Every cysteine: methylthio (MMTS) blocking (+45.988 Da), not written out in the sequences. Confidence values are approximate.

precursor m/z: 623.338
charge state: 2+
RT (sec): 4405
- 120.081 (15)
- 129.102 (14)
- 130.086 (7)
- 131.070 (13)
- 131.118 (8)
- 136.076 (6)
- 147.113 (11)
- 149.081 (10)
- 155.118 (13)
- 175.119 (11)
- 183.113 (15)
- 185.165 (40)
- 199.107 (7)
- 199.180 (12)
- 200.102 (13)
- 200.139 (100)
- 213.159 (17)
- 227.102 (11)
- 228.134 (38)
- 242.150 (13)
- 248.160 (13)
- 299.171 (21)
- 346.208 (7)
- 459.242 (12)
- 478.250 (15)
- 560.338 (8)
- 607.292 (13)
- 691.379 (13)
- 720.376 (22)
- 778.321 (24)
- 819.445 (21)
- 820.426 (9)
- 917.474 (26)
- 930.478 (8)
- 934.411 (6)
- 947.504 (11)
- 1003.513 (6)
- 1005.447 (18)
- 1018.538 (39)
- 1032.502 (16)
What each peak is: a2 (200.139) | int. VI-CO (185.165) | y9 (1018.538) | b2 (228.134) | y6 (720.376) | b3 (299.171) | y7 (819.445) | int. VI (213.159) | y4 (478.250) | y1-H2O (129.102) | int. AQ (200.102) | y5 (607.292) | y2 (248.160) | y8 (947.504) | y1 (147.113) | y8-NH3 (930.478) | y1-NH3 (130.086)
Leading candidate: NIAQVIETETK (0.99)
PTMs: none
Monoisotopic mass: 1244.6612 Da
Backbone bonds with an ion: 8 of 10
Organism: Marchantia polymorpha
Precursor neutral mass: 1244.661 Da

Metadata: Species sampled: Marchantia polymorpha. Digestion of the proteins employed trypsin. Tandem mass spectra were obtained on Orbitrap Exploris 480 by means of HCD fragmentation.